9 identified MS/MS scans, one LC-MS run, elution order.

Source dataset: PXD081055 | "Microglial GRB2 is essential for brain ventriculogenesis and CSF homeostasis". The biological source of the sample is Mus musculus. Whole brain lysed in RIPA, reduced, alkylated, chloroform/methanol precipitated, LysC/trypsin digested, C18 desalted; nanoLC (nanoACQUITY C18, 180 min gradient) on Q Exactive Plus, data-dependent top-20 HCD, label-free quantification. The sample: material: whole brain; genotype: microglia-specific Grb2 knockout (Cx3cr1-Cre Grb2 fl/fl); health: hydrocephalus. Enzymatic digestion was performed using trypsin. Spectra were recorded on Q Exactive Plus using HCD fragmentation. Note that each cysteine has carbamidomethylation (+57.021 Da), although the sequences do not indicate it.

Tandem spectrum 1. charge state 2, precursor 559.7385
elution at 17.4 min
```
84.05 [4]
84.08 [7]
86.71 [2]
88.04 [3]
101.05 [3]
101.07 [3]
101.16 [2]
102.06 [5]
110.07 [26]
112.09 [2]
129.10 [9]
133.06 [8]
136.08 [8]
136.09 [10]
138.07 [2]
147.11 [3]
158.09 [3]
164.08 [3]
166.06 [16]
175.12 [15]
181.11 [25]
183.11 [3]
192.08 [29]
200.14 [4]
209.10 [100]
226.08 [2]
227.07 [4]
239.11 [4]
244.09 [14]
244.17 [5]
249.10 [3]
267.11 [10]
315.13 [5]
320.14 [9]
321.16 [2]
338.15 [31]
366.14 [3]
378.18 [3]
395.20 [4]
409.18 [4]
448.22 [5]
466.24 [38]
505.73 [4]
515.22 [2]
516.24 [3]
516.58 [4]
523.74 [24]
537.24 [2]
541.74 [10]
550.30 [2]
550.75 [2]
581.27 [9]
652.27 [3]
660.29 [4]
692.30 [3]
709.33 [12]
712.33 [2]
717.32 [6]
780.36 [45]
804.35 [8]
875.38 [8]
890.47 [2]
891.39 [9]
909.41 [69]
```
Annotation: 175.12 is y1+ +R, 448.22 is y4+ +ASD, 660.29 is y6+ +PD, 717.32 is y7+ +G, 804.35 is y8+ +S, 875.38 is y9+ +A, 244.09 is b2+ +DQ, 315.13 is b3+ +A, 158.09 is y1-NH3+, 226.08 is b2-H2O+, 227.07 is b2-NH3+, 88.04 is a1+, 84.05 is Imm-Q-NH3, 101.07 is Imm-Q, 112.09 is Imm-R-NH3
Top hit: DQASGPDASDR [90%]
From protein: Protein phosphatase 1 regulatory subunit 3F (Ppp1r3f, Q9JIG4) | Species: Mus musculus

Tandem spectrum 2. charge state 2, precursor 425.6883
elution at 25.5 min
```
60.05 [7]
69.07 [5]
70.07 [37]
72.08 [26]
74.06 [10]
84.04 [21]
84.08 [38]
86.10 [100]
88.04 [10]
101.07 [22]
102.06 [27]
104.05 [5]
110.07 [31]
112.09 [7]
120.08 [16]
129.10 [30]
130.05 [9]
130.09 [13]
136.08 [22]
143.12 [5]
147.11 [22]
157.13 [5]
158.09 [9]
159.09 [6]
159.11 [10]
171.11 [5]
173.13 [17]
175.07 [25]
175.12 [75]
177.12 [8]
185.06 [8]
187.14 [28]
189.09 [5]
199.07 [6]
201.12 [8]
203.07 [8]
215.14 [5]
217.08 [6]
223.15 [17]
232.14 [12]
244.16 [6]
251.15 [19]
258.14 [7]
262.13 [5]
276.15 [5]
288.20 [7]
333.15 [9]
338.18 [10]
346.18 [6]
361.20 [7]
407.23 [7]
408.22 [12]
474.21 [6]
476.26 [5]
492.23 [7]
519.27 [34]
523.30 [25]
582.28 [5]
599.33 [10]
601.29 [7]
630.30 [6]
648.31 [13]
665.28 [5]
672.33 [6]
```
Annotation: 175.12 is y1+ +R, 361.20 is y2+ +W, 519.27 is y4+ +GT, 648.31 is y5+ +E, 203.07 is b2+ +DS, 158.09 is y1-NH3+, 630.30 is y5-H2O+, 185.06 is b2-H2O+, 88.04 is a1+, 175.07 is a2+, 60.05 is Imm-S, 74.06 is Imm-T, 84.04 is Imm-E-H2O, 102.06 is Imm-E, 112.09 is Imm-R-NH3, 159.09 is Imm-W
Top hit: DSEGTWR [90%]
From protein: Eukaryotic translation initiation factor 3 subunit A (Eif3a, P23116) | Species: Mus musculus

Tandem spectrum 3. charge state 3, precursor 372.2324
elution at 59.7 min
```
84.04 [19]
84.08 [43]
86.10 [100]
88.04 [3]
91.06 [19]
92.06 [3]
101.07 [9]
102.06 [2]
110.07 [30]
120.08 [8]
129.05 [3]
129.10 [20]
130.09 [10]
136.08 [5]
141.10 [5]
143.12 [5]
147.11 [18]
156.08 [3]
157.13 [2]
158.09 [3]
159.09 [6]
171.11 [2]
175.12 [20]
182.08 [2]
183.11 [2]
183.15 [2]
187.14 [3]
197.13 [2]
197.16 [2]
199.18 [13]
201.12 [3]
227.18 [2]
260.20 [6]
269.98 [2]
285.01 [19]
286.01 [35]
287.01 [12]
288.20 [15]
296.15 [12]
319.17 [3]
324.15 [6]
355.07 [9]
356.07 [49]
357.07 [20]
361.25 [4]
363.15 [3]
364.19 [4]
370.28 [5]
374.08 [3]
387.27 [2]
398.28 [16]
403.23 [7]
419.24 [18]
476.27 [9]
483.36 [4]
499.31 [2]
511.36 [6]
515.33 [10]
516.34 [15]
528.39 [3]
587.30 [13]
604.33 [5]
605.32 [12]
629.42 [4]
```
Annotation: 147.11 is y1+ +K, 260.20 is y2+ +I, 361.25 is y3+ +T, 476.27 is y4+ +D, 604.33 is y5+ +Q, 398.28 is b4+, 511.36 is b5+ +L, 129.10 is y1-H2O+, 130.09 is y1-NH3+, 587.30 is y5-NH3+, 419.24 is b8-H2O++, 370.28 is a4+, 483.36 is a5+, 84.04 is Imm-Q-NH3, 84.08 is Imm-K-NH3, 86.10 is Imm-L/I, 88.04 is Imm-D, 101.07 is Imm-Q
Top hit: KVLGLQDTIK [99%]
From protein: Paralemmin-1 (Palm, Q9Z0P4) | Species: Mus musculus

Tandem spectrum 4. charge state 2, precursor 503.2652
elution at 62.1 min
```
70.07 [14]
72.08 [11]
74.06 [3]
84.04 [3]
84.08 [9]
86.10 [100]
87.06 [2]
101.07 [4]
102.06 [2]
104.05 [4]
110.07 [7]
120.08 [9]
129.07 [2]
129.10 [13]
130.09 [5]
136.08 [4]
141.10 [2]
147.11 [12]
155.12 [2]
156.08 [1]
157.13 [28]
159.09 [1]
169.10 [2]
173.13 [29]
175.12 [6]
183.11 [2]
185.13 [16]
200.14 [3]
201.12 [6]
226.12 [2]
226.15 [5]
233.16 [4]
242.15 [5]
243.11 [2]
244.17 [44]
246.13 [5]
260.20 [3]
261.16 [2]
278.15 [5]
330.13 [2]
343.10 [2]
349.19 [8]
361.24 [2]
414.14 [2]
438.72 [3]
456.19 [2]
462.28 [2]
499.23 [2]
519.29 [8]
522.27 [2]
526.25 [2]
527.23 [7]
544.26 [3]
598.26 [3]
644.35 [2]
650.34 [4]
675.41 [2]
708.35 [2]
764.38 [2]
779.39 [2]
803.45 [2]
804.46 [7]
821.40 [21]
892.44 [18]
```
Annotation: 147.11 is y1+ +K, 278.15 is y2+ +M, 349.19 is y3+ +A, 462.28 is y4+ +L, 519.29 is y5+ +G, 650.34 is y6+ +M, 764.38 is y7+ +N, 821.40 is y8+ +G, 892.44 is y9+ +A, 185.13 is b2+ +IA, 242.15 is b3+ +G, 544.26 is b6+ +NMG, 129.10 is y1-H2O+, 130.09 is y1-NH3+, 527.23 is b6-NH3+, 157.13 is a2+, 101.07 is int. AG-CO, 129.07 is int. AG, 243.11 is int. AGN, 84.08 is Imm-K-NH3, 86.10 is Imm-L/I, 87.06 is Imm-N, 104.05 is Imm-M
Top hit: IAGNMGLAMK [99%]
From protein: Sterol carrier protein 2 (Scp2, P32020) | Species: Mus musculus

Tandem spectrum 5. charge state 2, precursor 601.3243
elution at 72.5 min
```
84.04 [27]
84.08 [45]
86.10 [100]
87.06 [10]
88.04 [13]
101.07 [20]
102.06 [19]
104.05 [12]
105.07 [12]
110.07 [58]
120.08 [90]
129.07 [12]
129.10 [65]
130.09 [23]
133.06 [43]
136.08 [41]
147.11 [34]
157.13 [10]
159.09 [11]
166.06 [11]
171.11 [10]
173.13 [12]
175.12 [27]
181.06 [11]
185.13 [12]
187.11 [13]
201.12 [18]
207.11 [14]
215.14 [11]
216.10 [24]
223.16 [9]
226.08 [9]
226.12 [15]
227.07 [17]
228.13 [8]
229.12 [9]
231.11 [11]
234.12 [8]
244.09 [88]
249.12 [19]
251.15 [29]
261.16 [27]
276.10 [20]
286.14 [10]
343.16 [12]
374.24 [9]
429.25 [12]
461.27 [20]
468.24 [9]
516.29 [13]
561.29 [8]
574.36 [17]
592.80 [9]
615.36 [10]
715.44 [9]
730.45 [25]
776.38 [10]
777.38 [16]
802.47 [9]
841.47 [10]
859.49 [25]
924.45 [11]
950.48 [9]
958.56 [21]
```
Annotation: 147.11 is y1+ +K, 261.16 is y2+ +N, 374.24 is y3+ +I, 461.27 is y4+ +S, 574.36 is y5+ +L, 730.45 is y7+ +GV, 859.49 is y8+ +E, 958.56 is y9+ +V, 244.09 is b2+ +DQ, 343.16 is b3+ +V, 129.10 is y1-H2O+, 130.09 is y1-NH3+, 841.47 is y8-H2O+, 226.08 is b2-H2O+, 227.07 is b2-NH3+, 88.04 is a1+, 216.10 is a2+, 286.14 is int. VEG, 84.04 is Imm-E-H2O, 84.08 is Imm-K-NH3, 86.10 is Imm-L/I, 87.06 is Imm-N, 101.07 is Imm-Q, 102.06 is Imm-E
Top hit: DQVEGVLSINK [99%]
From protein: DnaJ homolog subfamily B member 14 (Dnajb14, Q149L6) | Species: Mus musculus

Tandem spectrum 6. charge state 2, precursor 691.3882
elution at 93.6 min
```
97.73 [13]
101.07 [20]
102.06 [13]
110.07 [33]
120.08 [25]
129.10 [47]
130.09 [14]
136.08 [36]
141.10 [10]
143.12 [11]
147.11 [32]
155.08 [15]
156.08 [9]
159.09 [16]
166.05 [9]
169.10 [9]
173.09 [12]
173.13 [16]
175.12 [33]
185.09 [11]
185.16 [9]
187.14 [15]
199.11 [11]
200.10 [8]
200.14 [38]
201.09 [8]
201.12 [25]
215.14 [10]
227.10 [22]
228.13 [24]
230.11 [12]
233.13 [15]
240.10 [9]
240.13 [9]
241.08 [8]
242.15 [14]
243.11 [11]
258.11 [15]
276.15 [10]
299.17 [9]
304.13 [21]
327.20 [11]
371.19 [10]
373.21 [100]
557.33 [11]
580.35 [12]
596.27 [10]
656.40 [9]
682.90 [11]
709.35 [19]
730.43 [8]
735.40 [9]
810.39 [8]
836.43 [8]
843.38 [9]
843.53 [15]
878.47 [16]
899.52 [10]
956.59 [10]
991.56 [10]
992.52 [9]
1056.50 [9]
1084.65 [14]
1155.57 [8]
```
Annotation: 147.11 is y1+ +K, 276.15 is y2+ +E, 373.21 is y3+ +P, 557.33 is y5+ +AI, 656.40 is y6+ +V, 258.11 is b2+ +QE, 371.19 is b3+ +L, 129.10 is y1-H2O+, 130.09 is y1-NH3+, 240.10 is b2-H2O+, 241.08 is b2-NH3+, 596.27 is b5-NH3+, 709.35 is b6-NH3+, 878.47 is b8-H2O+, 991.56 is b9-H2O+, 101.07 is a1+, 230.11 is a2+, 327.20 is int. NLV, 102.06 is Imm-E
Top hit: QELQNLVAIPEK [99%]
From protein: bMERB domain-containing protein 1 (Bmerb1, Q8R1Y2) | Species: Mus musculus

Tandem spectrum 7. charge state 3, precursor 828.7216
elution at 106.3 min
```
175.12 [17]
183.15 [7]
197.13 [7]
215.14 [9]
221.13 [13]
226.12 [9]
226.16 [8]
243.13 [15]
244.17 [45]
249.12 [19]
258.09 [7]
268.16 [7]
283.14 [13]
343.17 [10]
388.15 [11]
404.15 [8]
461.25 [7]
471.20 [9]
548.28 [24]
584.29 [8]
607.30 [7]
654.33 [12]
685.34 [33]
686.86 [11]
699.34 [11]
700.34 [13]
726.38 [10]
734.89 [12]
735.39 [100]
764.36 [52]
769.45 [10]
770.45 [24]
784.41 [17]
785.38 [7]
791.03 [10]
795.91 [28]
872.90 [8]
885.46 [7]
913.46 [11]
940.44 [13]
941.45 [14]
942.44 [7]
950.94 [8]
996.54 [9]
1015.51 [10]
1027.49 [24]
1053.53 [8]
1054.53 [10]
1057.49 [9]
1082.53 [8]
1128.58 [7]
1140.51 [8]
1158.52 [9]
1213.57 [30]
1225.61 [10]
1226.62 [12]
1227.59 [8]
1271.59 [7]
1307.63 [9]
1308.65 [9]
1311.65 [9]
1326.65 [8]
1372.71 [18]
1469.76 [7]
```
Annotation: 175.12 is y1+ +R, 461.25 is y5+, 548.28 is y6+ +S, 685.34 is y7+ +H, 343.17 is y7++, 784.41 is y8+ +V, 913.46 is y9+ +E, 1027.49 is y10+ +N, 1213.57 is y11+ +W, 607.30 is y11++, 1326.65 is y12+ +I, 872.90 is y16++, 950.94 is y18++ +GV, 1057.49 is y21++ +GGV, 791.03 is y23+++ +PC, 584.29 is b6+, 942.44 is b10+, 1158.52 is b12+ +DT, 1271.59 is b13+ +I, 1308.65 is y12-H2O+, 1140.51 is b12-H2O+, 183.15 is a2+, 471.20 is int. PCGGV
Top hit: LPCGGVGVDSDTIWNEVHSSGAAR [99%]
From protein: Histone deacetylase 4 (Hdac4, Q6NZM9) | Species: Mus musculus

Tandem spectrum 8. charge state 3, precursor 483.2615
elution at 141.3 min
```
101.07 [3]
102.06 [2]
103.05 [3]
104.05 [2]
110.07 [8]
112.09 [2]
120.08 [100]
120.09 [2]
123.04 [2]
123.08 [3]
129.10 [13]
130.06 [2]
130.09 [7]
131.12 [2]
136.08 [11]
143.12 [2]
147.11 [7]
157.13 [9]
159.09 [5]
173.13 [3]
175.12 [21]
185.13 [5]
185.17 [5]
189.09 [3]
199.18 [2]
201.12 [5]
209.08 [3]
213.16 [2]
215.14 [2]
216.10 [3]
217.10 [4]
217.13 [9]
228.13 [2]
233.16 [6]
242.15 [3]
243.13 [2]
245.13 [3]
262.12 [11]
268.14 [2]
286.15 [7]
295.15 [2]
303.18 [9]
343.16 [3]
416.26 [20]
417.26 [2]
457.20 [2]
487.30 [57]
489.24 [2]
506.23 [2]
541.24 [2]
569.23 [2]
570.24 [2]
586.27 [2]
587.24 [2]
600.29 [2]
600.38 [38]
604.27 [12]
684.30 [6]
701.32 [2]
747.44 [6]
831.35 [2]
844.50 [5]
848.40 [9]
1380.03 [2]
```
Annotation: 175.12 is y1+ +R, 303.18 is y2+ +Q, 416.26 is y3+ +L, 487.30 is y4+ +A, 600.38 is y5+ +L, 747.44 is y6+ +F, 844.50 is y7+ +P, 262.12 is b2+ +FN, 489.24 is b4+ +LN, 604.27 is b5+ +D, 701.32 is b6+ +P, 848.40 is b7+ +F, 286.15 is y2-NH3+, 586.27 is b5-H2O+, 587.24 is b5-NH3+, 684.30 is b6-NH3+, 831.35 is b7-NH3+, 157.13 is int. LA-CO, 185.13 is int. LA, 217.13 is int. PF-CO, 228.13 is int. NL, 242.15 is int. LQ, 245.13 is int. PF, 343.16 is int. LND, 457.20 is int. NLND, 101.07 is Imm-Q, 112.09 is Imm-R-NH3, 120.08 is Imm-F
Top hit: FNLNDPFLALQR [99%]
From protein: Cortactin-binding protein 2 (Cttnbp2, B9EJA2) | Species: Mus musculus

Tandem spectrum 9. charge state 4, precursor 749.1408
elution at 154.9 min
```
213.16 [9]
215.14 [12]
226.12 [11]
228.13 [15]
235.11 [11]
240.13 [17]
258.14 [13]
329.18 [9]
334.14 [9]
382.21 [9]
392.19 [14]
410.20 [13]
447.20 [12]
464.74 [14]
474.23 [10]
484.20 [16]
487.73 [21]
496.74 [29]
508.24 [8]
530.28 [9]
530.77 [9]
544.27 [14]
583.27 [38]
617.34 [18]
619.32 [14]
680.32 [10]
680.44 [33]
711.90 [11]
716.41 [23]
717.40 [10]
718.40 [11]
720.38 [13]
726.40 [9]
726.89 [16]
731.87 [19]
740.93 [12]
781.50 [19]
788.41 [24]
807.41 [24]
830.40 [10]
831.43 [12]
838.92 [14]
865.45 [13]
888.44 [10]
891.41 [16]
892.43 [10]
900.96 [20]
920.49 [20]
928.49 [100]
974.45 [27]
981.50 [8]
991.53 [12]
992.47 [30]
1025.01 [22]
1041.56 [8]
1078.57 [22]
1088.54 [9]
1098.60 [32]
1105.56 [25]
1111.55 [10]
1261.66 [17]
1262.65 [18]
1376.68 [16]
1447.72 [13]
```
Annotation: 617.34 is y5+, 716.41 is y6+ +V, 831.43 is y7+ +D, 928.49 is y8+ +P, 464.74 is y8++, 1041.56 is y9+ +L, 1098.60 is y10+ +G, 1261.66 is y11+ +Y, 1376.68 is y12+ +D, 1447.72 is y13+ +A, 888.44 is y17++, 583.27 is b5+, 680.32 is b6+ +P, 891.41 is b8+ +PN, 992.47 is b9+ +T, 1105.56 is b10+ +L, 807.41 is y15-H2O++, 974.45 is b9-H2O+, 1088.54 is b10-NH3+, 215.14 is int. TL, 226.12 is int. QP, 240.13 is int. IGS-H2O, 258.14 is int. IGS, 329.18 is int. NTL, 410.20 is int. PPNT, 484.20 is int. PEEQ, 619.32 is int. PDVGHL, 1262.65 is y11+ isotope
Top hit: VPEEQPPNTLIGSLAADYGLPDVGHLYK [90%]
From protein: Protocadherin 1 (Pcdh1, Q8CFX3) | Species: Mus musculus